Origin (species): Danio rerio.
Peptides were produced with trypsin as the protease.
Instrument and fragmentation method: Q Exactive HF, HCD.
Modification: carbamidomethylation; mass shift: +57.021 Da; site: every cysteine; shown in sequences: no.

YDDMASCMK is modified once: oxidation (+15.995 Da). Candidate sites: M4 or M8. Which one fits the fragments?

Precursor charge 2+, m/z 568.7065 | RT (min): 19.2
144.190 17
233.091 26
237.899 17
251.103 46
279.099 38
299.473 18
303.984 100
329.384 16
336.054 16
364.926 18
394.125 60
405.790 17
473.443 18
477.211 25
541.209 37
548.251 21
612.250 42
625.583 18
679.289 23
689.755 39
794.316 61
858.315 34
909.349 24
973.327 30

M8 bears the modification, and the peptide is YDDMASCM(+15.99)K. The ions y4 at 541.209 and y5 at 612.250 fit M8 and not M4.

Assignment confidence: almost certain
Peak labels:
251.10 → a2
279.10 → b2
394.13 → b3
477.21 → y4-64
541.21 → y4
548.25 → y5-64
612.25 → y5
679.29 → y6-64
794.32 → y7-64
858.32 → y7
909.35 → y8-64
973.33 → y8